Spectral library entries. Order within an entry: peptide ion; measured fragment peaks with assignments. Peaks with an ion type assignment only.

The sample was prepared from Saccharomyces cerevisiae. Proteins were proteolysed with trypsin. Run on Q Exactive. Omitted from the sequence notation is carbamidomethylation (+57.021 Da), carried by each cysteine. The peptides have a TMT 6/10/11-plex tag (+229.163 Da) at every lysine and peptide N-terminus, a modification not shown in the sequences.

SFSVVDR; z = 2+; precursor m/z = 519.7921
112.087	9.9 "immonium R-NH3"
120.081	15.7 "immonium F"
158.093	15.3 "y1-NH3"
175.119	100.0 "y1"
230.171	71.0 "whole tag"
273.120	13.2 "y2-NH3"
289.208	5.3 "a1"
317.203	11.9 "b1"
372.189	4.8 "y3-NH3"
464.272	11.0 "b2"
523.309	6.8 "a3"
533.293	8.3 "b3-H2O"
551.304	42.3 "b3"
575.315	5.7 "y5"
622.377	14.9 "a4"
632.362	7.0 "b4-H2O"
650.372	35.4 "b4"
722.385	6.0 "y6"
749.440	8.9 "b5"
864.471	15.1 "b6"
Certainty: near certain, 99%

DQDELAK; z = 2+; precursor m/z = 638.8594
230.171	100.0 "whole tag"
244.093	2.5 "QD internal"
245.077	2.2 "DE internal"
345.198	42.5 "b1"
373.135	2.5 "QDE internal"
376.276	45.7 "y1"
445.262	7.9 "a2"
447.314	34.3 "y2"
473.257	13.0 "b2"
560.398	21.0 "y3"
588.284	75.4 "b3"
629.857	7.2 "p-H2O²⁺"
630.349	7.6 "p-NH3²⁺"
671.432	7.1 "y4-H2O"
689.333	16.7 "a4"
689.440	32.4 "y4"
717.327	59.3 "b4"
787.443	2.3 "y5-NH3"
802.416	13.9 "a5"
804.467	14.5 "y5"
830.411	39.3 "b5"
873.451	5.9 "a6"
901.447	24.6 "b6"
914.516	3.1 "y6-H2O"
915.501	7.9 "y6-NH3"
932.526	17.8 "y6"
Certainty: near certain, 99%